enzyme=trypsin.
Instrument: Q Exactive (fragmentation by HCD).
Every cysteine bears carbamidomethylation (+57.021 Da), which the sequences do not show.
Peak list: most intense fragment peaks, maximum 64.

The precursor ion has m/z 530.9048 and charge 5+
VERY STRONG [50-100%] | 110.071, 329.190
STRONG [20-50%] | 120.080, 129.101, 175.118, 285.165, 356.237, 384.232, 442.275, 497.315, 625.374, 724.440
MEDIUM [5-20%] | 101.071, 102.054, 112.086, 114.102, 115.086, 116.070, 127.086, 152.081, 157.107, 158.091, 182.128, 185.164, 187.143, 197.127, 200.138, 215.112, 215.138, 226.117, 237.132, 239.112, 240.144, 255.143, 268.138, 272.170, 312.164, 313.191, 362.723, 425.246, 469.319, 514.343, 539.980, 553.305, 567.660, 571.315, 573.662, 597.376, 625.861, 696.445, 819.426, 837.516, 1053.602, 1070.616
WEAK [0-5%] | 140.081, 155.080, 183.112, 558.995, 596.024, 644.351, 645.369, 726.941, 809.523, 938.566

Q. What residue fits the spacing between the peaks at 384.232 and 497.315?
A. The separation is 113.083, consistent with leucine or isoleucine (L/I) at residue mass 113.084.

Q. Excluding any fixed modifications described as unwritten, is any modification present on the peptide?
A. Negative.

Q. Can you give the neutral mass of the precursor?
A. Taking the proton mass 1.00728 off the m/z and then multiplying by 5 gives 2649.488 Da.

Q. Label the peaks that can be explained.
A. 329.190 y3+, 110.071 H immonium, 175.118 y1+, 442.275 y4+, 625.374 b5+, 724.440 b6+, 384.232 b3+, 356.237 a3+, 497.315 b4+, 120.080 F immonium, 285.165 b2+, 312.164 y3-NH3+, 272.170 y2+, 696.445 a6+, 255.143 y2-NH3+, 157.107 y1-H2O+, 469.319 a4+, 1053.602 b9+, 102.054 E immonium, 837.516 b7+, 127.086 int(GP-CO), 187.143 int(IT-CO), 571.315 y5+, 573.662 b15+++, 101.071 Q immonium, 158.091 y1-NH3+, 597.376 a5+, 553.305 y5-H2O+, 112.086 R-NH3 immonium, 625.861 b11-H2O++, 362.723 b6++, 237.132 int(VH), 819.426 y7+, 313.191 b5++, 425.246 y4-NH3+, 197.127 int(IT-H2O), 239.112 int(HT), 268.138 b2-NH3+, 215.138 int(IT), 539.980 b14+++, 809.523 a7+, 155.080 int(GP), 938.566 b8+

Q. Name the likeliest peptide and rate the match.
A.
#1 RQVLQVITDKSIVHTLFTEIGPR	99%